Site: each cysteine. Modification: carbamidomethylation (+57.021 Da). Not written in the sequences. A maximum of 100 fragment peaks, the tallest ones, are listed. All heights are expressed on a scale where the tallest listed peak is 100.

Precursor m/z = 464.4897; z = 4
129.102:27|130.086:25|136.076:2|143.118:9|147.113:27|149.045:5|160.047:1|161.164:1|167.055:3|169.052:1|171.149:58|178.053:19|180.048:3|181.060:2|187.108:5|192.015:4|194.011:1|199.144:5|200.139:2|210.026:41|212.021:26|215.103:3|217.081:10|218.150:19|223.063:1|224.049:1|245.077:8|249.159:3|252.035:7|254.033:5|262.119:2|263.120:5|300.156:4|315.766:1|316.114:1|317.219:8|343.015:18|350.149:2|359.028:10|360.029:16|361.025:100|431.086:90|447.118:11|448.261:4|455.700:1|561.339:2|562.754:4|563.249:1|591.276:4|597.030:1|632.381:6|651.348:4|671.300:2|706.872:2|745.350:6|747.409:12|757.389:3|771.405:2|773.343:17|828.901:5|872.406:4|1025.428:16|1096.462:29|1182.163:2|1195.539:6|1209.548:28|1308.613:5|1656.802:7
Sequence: VVDEADRSVHDALMVAK - confident, 99%
Mods: none
Formula: C78H131N23O27S
Explained intensity: 29%
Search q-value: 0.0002
Measured neutral mass: 1853.930 Da
Marked peaks:
- y1 +K, 147.113
- y2 +A, 218.150
- y3 +V, 317.219
- y4 +M, 448.261
- y5 +L, 561.339
- y6 +A, 632.381
- y7 +D, 747.409
- y13++, 706.872
- y15 +DE, 1656.802
- y15++, 828.901
- b2 +VV, 199.144
- b8, 872.406
- y1-H2O, 129.102
- y1-NH3, 130.086
- y2-H2O, 200.139
- a2, 171.149
- int(DAL), 300.156
- int(DEA), 316.114

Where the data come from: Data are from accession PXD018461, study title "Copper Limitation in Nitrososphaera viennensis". Organism: Nitrososphaera viennensis EN76. Sample conditions: strain: EN76; material: cells; treatment: copper limitation (TETA chelator); time: 13 days; extract: TRIzol protein extract. Proteolytic enzyme: trypsin. Instrument = Q Exactive Plus. Processing: isotope clusters collapsed and converted to charge 1; other peaks left as measured.